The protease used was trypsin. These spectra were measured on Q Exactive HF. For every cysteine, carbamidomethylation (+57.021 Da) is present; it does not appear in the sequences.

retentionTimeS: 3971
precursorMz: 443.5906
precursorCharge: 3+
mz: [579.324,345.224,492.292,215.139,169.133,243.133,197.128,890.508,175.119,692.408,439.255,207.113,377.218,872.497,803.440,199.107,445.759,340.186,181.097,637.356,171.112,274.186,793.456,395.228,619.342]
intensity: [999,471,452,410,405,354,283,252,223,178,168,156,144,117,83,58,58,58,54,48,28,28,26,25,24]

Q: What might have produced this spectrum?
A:
- IEPVPTLSFAVR: near certain

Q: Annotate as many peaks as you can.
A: 175.119 y1, 274.186 y2, 345.224 y3, 492.292 y4, 579.324 y5, 692.408 y6, 793.456 y7, 890.508 y8, 445.759 y8++, 243.133 b2, 340.186 b3, 439.255 b4, 637.356 b6, 872.497 y8-H2O, 619.342 b6-H2O, 215.139 a2, 169.133 internal PV-CO, 171.112 internal AV, 181.097 internal PT-H2O, 197.128 internal PV, 199.107 internal PT, 395.228 internal PVPT

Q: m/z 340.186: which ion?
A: What appears at m/z 340.186 is b3, namely the first 3 residues (IEP), charge 1+.